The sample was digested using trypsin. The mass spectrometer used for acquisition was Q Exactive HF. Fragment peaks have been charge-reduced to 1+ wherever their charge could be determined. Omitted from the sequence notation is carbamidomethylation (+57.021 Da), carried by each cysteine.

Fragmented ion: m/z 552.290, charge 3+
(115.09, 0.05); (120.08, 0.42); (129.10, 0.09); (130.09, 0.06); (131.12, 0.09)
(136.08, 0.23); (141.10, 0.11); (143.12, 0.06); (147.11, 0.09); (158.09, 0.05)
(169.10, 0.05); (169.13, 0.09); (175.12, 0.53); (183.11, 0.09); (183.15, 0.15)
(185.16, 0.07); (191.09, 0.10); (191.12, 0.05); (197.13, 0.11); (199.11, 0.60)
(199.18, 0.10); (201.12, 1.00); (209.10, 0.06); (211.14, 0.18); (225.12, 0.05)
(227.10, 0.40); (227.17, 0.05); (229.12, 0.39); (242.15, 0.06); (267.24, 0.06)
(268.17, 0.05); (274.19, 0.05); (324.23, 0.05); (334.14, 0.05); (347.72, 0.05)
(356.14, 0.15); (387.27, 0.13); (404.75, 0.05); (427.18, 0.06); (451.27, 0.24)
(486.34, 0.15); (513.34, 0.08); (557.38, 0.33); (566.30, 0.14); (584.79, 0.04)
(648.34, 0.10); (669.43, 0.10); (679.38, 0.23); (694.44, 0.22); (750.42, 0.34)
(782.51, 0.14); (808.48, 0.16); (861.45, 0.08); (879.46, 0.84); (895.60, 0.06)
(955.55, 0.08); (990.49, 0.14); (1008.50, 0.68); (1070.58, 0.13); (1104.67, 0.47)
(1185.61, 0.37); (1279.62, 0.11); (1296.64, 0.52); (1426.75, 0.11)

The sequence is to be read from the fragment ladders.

The precursor, m/z 552.290 with charge state 3+, has neutral mass 1653.848 Da.

In the y series, reading runs from the C-terminus and begins at water plus a proton (19.018):
y1 175.12: +156.10 = R
y2 274.19: +99.07 = V
y3 387.27: +113.08 = L/I
y4 486.34: +99.07 = V
y5 557.38: +71.04 = A
y6 694.44: +137.06 = H
y7 808.48: +114.04 = N
y8 955.55: +147.07 = F
y9 1070.58: +115.03 = D
y10 1185.61: +115.03 = D
y12 1426.75: +241.14 = a gap, perhaps L/I + Q
Spacing between the final y ion and MH+: 228.11 = a gap, perhaps D + L/I, or E + V, or M + P, or N + N

Partial sequence: (228.11 Da)(241.14 Da)DDFNHAVLVR. L stands for leucine or isoleucine, which have the same mass.

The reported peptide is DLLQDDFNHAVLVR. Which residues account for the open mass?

Gap 228.11 -> DL (228.111)
Gap 241.14 -> LQ (241.143)
The whole peptide comes to 1653.847 Da, against 1653.848 measured.

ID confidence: 0.99
Peak labels: 120.08: immonium F, 158.09: y1-NH3, 175.12: y1, 199.18: internal LL-CO, 201.12: a2, 209.10: internal HA, 227.17: internal LL, 229.12: b2, 242.15: internal LQ, 274.19: y2, 347.72: y6²⁺, 387.27: y3, 404.75: y7²⁺, 486.34: y4, 557.38: y5, 584.79: y10-NH3²⁺, 648.34: y11-H2O²⁺, 694.44: y6, 808.48: y7, 955.55: y8, 1070.58: y9, 1185.61: y10, 1296.64: y11-NH3, 1426.75: y12